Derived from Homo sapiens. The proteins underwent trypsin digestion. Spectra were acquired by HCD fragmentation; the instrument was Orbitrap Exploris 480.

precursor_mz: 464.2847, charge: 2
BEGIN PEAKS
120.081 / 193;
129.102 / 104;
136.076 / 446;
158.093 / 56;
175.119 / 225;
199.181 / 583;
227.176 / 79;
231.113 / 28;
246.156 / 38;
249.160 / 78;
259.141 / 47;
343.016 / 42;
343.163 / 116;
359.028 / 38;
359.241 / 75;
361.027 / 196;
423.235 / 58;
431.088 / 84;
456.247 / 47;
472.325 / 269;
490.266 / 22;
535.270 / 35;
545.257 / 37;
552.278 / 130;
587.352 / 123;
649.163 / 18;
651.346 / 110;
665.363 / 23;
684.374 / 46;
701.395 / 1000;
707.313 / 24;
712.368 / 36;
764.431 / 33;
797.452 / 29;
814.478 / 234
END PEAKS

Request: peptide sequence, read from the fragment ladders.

The precursor ion (m/z 464.2847, charge 2+) has a neutral mass of 926.555 Da.

The y ions, taken from the C-terminus, build up from water plus a proton (19.018):
y1 175.119: +156.101 = R
y2 246.156: +71.037 = A
y3 359.241: +113.085 = L/I
y4 472.325: +113.084 = L/I
y5 587.352: +115.027 = D
y6 701.395: +114.043 = N
y7 814.478: +113.083 = L/I
What is left from the last y ion to MH+: 113.08 = L/I

In the b series, reading runs from the N-terminus and begins at a proton (1.007):
b2 227.176: +226.169 = perhaps L/I + L/I
b4 456.247: +229.071 = tentatively D + N, order unknown

The match is the peptide IINDLLAR. Its calculated mass is 926.555 Da. Telling L from I takes more than these masses.

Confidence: 0.99
Annotation: y6+ = 701.395; a2+ = 199.181; y4+ = 472.325; y7+ = 814.478; y1+ = 175.119; y5+ = 587.352; internal IND = 343.163; b2+ = 227.176; y3+ = 359.241; y1-NH3+ = 158.093; b4+ = 456.247; y6-NH3+ = 684.374; y2+ = 246.156; y7-NH3+ = 797.452